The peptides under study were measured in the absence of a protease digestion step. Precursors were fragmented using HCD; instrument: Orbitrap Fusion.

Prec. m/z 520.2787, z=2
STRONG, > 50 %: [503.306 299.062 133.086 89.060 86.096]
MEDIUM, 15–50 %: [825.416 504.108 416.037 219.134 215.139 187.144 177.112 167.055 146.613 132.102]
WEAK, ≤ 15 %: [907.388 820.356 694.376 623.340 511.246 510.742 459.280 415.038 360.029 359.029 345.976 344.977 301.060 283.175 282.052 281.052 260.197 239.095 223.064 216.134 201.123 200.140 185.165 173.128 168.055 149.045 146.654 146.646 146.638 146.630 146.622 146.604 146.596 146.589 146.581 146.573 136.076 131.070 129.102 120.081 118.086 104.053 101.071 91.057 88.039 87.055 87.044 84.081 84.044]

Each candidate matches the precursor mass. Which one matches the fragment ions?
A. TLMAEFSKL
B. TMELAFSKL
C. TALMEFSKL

Choose A, TLMAEFSKL.

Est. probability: 99%
Matched peaks:
84.04: imm. E-H2O
84.08: imm. K-NH3
86.10: imm. L/I
104.05: imm. M
120.08: imm. F
132.10: y1
187.14: a2
215.14: b2
260.20: y2
623.34: y5
694.38: y6
825.42: y7